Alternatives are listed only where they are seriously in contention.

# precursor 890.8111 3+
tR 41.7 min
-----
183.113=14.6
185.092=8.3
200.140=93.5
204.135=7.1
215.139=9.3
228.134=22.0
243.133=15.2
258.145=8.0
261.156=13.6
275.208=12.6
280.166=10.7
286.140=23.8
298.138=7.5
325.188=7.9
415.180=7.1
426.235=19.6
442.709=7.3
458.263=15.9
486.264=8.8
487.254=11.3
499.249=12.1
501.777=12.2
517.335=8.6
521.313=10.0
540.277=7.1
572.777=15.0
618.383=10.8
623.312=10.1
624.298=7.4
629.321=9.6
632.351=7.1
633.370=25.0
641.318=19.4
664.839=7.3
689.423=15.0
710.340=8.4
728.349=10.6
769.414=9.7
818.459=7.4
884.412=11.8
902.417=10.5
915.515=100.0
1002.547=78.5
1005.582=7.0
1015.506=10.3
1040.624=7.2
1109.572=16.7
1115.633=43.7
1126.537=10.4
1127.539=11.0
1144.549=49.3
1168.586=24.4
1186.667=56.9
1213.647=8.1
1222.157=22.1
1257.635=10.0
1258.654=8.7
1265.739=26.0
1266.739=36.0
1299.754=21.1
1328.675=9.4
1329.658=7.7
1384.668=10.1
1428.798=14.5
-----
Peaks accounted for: 275.208 y2, 517.335 y4, 618.383 y5, 689.423 y6, 818.459 y7, 915.515 y8, 458.263 y8(2+), 1002.547 y9, 501.777 y9(2+), 1115.633 y10, 1186.667 y11, 1299.754 y12, 1428.798 y13, 1222.157 y23(2+), 228.134 b2, 325.188 b3, 1213.647 y23-17(2+), 200.140 a2, 185.092 PS internal, 215.139 TL internal, 243.133 LE internal, 258.145 EK internal, 298.138 PEA internal, 426.235 PSLQ internal, 540.277 PSLQN internal, 641.318 PEATLE internal
Peptide: NLPSLQNTSSSLEIALSPEATLEKK, probability 0.99
Modified residues: none
Molecular formula: C115H196N30O42
Precursor mass error: -0.3 ppm
Bonds covered: 13 of 24
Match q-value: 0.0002
Neutral mass: 2669.411 Da
Order taken from the database: N1-L2, S4-L12, L22-E23

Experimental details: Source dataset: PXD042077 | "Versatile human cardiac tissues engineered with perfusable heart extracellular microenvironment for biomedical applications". The biological source of the sample is Sus scrofa domesticus. Sample details: material: decellularized heart extracellular matrix hydrogel. The enzyme used for digestion was trypsin. Instrument: Q Exactive HF, HCD.